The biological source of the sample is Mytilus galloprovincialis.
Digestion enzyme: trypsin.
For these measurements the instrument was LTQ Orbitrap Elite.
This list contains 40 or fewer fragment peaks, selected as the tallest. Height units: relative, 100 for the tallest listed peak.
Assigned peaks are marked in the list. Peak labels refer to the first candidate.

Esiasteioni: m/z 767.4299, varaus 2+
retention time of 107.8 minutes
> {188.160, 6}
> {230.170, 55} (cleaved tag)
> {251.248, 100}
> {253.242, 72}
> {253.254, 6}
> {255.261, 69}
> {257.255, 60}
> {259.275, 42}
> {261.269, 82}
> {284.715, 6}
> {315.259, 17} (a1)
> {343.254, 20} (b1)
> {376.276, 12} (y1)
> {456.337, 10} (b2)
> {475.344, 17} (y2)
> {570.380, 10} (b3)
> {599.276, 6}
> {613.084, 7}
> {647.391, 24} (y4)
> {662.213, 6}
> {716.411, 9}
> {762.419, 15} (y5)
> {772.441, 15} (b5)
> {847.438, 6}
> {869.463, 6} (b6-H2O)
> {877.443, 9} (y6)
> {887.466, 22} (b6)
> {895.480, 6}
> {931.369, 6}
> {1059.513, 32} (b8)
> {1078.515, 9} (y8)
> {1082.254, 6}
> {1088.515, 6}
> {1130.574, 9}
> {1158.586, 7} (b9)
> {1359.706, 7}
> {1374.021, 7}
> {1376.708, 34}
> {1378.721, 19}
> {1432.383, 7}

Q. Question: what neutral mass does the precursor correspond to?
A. 1532.845 Da, which is the difference m/z − 1.00728 multiplied by 2.

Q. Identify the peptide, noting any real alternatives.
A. [TMT6plex]-LLNSDN[Deamidated]GDVK[TMT6plex]
Match confidence: 99%

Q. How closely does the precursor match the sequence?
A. Theoretical m/z = 767.4299, thus error = 0.0 ppm.

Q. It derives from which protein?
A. EDR1/CTR1/ARMC3-like peptidase-like domain-containing protein (MGAL_10B053277, A0A8B6FWK6), residues 407 to 416.

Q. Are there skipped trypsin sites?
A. Missed cleavages: none.